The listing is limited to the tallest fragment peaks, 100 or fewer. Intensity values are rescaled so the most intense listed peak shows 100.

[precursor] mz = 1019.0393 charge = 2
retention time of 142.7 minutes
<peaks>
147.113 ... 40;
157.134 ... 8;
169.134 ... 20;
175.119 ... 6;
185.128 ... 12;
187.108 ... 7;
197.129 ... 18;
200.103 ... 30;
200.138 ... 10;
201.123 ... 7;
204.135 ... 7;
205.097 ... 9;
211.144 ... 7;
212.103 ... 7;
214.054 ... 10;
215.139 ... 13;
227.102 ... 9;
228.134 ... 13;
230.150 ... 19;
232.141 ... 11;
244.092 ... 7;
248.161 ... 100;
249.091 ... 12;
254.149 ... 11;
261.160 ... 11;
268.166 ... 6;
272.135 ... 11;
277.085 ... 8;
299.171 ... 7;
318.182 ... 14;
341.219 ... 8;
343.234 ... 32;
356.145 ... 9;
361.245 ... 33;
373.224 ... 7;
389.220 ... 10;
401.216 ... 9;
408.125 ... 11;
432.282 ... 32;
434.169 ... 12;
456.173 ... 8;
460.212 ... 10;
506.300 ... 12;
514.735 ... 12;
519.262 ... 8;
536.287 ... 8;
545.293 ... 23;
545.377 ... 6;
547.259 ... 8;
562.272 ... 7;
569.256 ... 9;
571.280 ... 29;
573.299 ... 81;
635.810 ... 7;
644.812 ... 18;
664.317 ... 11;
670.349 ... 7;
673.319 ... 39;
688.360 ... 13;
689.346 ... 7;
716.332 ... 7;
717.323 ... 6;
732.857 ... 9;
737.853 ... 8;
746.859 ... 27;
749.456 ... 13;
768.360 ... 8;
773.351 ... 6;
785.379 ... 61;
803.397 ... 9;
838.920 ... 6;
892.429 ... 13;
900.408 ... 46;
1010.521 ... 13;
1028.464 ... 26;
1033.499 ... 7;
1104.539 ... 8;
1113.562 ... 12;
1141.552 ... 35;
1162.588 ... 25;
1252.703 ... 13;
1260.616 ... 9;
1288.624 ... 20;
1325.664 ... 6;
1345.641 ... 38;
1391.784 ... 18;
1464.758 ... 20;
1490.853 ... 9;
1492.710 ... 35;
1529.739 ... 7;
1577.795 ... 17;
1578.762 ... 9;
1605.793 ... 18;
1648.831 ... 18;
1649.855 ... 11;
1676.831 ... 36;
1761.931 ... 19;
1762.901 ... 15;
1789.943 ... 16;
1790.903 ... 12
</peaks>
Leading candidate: RDTSLPN[Deamidated]DQLFGFLAITK
Match confidence: 0.99
PTMs: deamidation on N7
Calculated monoisotopic mass: 2036.0579 Da
Intensity explained: 67%
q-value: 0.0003
Fragment annotation: 147.113: y1 | 157.134: int. LA-CO | 185.128: int. LA | 197.129: int. IT-H2O | 201.123: int. SL | 205.097: int. FG | 211.144: int. LP | 215.139: int. IT | 230.150: y2-H2O | 244.092: int. DQ | 248.161: y2 | 261.160: int. LF | 272.135: b2 | 318.182: int. LFG | 343.234: y3-H2O | 361.245: y3 | 389.220: int. QLF | 432.282: y4 | 456.173: int. PN[Deamidated]DQ | 460.212: b4 | 514.735: b9^2+ | 562.272: b10-H2O^2+ | 569.256: int. PN[Deamidated]DQL | 571.280: b10^2+ | 573.299: b5 | 635.810: b11-H2O^2+ | 644.812: b11^2+ | 664.317: b12-H2O^2+ | 670.349: b6 | 673.319: b12^2+ | 737.853: b13-H2O^2+ | 746.859: b13^2+ | 749.456: y7 | 768.360: b7-NH3 | 785.379: b7 | 803.397: b14^2+ | 838.920: b15^2+ | 900.408: b8 | 1010.521: p-NH3^2+ | 1028.464: b9 | 1113.562: a10 | 1141.552: b10 | 1252.703: y11 | 1260.616: a11 | 1288.624: b11 | 1345.641: b12 | 1492.710: b13 | 1577.795: a14 | 1605.793: b14 | 1648.831: a15 | 1676.831: b15

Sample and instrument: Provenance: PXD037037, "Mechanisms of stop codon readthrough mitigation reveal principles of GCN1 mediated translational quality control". Species listed for the study: Caenorhabditis elegans and Homo sapiens. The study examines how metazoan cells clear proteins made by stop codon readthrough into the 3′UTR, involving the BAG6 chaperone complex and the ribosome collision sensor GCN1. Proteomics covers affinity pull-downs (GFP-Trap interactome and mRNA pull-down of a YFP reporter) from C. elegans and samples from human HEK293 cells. Enzyme used for proteolysis: trypsin. Data were collected with HCD fragmentation on Q Exactive HF.